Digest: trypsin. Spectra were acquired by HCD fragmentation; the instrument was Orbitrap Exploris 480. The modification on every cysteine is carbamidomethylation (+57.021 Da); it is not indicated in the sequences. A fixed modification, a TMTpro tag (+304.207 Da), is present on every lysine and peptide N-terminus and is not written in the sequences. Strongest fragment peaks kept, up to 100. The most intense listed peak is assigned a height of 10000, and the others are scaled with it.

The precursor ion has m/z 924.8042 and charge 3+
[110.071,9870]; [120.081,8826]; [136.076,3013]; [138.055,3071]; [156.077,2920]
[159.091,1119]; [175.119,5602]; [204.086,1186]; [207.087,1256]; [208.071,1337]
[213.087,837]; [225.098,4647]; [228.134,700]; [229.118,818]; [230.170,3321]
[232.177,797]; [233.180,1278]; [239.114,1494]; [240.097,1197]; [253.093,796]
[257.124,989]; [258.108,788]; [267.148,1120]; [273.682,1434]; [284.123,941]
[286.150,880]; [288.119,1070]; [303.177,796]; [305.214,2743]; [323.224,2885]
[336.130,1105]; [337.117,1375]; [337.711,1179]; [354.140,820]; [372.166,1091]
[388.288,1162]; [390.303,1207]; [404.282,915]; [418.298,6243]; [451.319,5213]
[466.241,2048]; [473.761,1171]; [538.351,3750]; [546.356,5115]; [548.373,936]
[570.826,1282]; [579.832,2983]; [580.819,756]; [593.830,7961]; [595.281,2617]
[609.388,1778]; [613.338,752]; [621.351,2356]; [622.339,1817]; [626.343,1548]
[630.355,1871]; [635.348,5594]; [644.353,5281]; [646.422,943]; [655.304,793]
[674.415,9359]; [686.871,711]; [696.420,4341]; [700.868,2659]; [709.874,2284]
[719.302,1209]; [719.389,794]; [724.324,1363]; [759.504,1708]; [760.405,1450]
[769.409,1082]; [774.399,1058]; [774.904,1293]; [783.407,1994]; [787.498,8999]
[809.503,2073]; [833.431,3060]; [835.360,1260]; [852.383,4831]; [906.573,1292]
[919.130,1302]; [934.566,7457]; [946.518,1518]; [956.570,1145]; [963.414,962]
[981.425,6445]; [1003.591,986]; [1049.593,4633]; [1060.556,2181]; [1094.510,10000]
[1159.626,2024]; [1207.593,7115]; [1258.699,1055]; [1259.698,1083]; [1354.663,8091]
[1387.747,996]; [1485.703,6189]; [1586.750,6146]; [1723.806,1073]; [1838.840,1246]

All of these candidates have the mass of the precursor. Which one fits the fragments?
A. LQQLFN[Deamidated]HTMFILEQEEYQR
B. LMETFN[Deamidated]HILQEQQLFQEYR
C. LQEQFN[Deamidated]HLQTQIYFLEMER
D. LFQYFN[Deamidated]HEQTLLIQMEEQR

Choice A (LQQLFN[Deamidated]HTMFILEQEEYQR). Series b and y, matched ions: 24 for A, 3 for B, 3 for C and 4 for D.

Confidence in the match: 99%
Ion assignments:
175.119 y1
303.177 y2
466.241 y3
595.281 y4
724.324 y5
852.383 y6
981.425 y7
1094.510 y8
1207.593 y9
1354.663 y10
1485.703 y11
1586.750 y12
1723.806 y13
1838.840 y14
418.298 b1
546.356 b2
674.415 b3
787.498 b4
934.566 b5
1049.593 b6
593.830 b7^2
644.353 b8^2
709.874 b9^2
783.407 b10^2
286.150 y2-NH3
835.360 y6-NH3
963.414 y7-H2O
635.348 b8-H2O^2
700.868 b9-H2O^2
774.399 b10-H2O^2
390.303 a1
646.422 a3
759.504 a4
906.573 a5
919.130 precursor-NH3^3
225.098 internal-N[Deamidated]H-CO
239.114 internal-HT
240.097 internal-EQ-H2O
253.093 internal-N[Deamidated]H
257.124 internal-QQ
258.108 internal-EQ
336.130 internal-N[Deamidated]HT-H2O
354.140 internal-N[Deamidated]HT
110.071 imm H
120.081 imm F
136.076 imm Y
305.214 whole tag
774.904 b10-H2O^2 13C